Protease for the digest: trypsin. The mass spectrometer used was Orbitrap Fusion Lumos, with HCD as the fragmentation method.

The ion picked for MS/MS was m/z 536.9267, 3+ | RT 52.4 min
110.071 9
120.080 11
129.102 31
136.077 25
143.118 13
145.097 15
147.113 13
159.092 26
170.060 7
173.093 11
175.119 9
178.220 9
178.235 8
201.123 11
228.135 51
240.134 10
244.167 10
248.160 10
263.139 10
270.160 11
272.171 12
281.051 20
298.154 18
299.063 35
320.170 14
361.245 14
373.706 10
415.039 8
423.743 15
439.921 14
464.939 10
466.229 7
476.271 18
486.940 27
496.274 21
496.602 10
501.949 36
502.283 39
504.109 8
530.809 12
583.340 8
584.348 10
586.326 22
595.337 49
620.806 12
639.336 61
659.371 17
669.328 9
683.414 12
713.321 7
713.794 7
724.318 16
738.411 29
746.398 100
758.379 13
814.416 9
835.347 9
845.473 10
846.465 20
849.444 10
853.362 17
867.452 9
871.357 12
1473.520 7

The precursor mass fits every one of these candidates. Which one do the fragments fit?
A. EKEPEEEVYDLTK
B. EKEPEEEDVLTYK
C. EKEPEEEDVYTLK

Which one? A, EKEPEEEVYDLTK.

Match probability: 99%
Peak assignments: 129.10 y1-18, 136.08 imm(Y), 147.11 y1, 240.13 b2-18, 248.16 y2, 320.17 y5(2+), 361.25 y3, 466.23 b4-18, 476.27 y4, 639.34 y5, 724.32 b6-18, 738.41 y6, 849.44 y7-18, 853.36 b7-18, 867.45 y7, 871.36 b7